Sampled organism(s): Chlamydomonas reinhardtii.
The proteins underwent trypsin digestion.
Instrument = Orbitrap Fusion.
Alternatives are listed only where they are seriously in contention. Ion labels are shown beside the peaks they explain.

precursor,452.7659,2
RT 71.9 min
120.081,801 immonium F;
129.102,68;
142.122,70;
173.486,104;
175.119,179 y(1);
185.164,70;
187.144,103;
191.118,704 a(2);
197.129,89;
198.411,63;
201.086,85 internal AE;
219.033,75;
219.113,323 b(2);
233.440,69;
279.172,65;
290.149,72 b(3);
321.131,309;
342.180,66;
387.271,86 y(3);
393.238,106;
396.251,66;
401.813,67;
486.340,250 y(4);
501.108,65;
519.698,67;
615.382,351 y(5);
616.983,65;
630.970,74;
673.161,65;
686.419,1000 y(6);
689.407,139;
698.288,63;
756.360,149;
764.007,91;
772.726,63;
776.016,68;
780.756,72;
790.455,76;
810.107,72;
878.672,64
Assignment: AFAEVLVR
Reliability: 99%
Modifications: none; Mass error: -0.6 ppm; Intensity explained: 60%; Bond coverage: 5 of 7; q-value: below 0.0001; Source protein: Radial spoke protein 10 (CHLRE_16g690450v5, A0A2K3CU78); Organism: Chlamydomonas reinhardtii